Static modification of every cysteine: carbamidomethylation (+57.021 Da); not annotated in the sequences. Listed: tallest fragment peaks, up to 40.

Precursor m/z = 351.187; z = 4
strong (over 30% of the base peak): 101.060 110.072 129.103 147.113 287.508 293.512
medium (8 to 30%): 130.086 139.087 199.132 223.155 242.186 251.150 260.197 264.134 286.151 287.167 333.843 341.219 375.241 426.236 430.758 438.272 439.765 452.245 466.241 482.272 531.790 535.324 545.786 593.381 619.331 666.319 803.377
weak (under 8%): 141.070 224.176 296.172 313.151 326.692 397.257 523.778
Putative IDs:
  LKS(+79.97)DERPVHIK 0.99
Mods: phosphorylation on S3
Molecular formula: C58H101N18O20P
Share of listed intensity explained: 58%
Backbone bonds with an ion: 7 of 10
Source protein: E3 ubiquitin-protein ligase TRIM33 (TRIM33, Q9UPN9)
Protein positions: 1117-1127
Measured neutral mass: 1400.719 Da
Residues whose order the peaks leave open: L1-K2, S3-D4, P7-V8
Interpreted peaks: 110.072 immonium H; 129.103 y1-H2O; 130.086 y1-NH3; 147.113 y1; 199.132 y3^2; 223.155 int. HI-CO; 224.176 b2-H2O; 242.186 b2; 251.150 int. HI; 260.197 y2; 286.151 int. ER; 293.512 y7^3; 326.692 precursor-H3PO4^4; 375.241 y6^2; 397.257 y3; 426.236 b4-H3PO4; 430.758 y7-H2O^2; 439.765 y7^2; 482.272 int. ERPV; 531.790 y9-H3PO4^2; 593.381 y5

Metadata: Taxon: Homo sapiens. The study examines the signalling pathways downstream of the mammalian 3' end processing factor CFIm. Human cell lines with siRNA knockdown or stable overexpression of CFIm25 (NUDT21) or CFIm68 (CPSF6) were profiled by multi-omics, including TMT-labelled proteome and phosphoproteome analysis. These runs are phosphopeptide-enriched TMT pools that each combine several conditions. Sample conditions: material: cultured cells (cell line). Mass spectrometer: Q Exactive HF.